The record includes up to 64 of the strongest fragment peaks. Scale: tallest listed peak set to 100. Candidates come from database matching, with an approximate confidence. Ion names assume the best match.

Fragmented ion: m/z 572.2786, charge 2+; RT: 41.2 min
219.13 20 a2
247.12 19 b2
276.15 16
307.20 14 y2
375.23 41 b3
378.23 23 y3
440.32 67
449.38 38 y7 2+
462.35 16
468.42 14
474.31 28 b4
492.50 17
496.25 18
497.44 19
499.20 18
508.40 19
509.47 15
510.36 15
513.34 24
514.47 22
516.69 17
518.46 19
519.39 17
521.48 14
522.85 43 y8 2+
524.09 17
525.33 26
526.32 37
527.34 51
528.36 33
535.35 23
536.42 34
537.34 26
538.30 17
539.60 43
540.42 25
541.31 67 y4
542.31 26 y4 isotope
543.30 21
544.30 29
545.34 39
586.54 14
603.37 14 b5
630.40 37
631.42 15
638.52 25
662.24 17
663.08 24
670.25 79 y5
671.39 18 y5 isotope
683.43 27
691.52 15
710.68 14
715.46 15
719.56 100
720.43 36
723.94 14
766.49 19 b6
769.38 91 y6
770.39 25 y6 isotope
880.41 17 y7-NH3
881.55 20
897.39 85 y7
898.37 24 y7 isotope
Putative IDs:
- VFQVEYAC(cam)K	99%
Molecular formula: C52H78N12O15S
Monoisotopic mass: 1142.5430 Da
Mass error: -0.3 ppm
Intensity explained: 38%
Bonds covered: 7 of 8
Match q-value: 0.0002
Protein: Proteasome alpha 7 subunit (TCDM_06617, V5AWB3)
Position in protein: 19-27
Species: Trypanosoma cruzi
Precursor neutral mass: 1142.543 Da

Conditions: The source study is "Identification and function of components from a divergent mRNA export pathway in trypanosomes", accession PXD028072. Sample from Trypanosoma cruzi Dm28c. Conditions of this sample: strain: Dm28c; genotype: wild type. The enzyme used for digestion was trypsin. Acquisition was done on LTQ Orbitrap XL ETD. Fragments were measured at unit resolution, so match them within 0.5 m/z.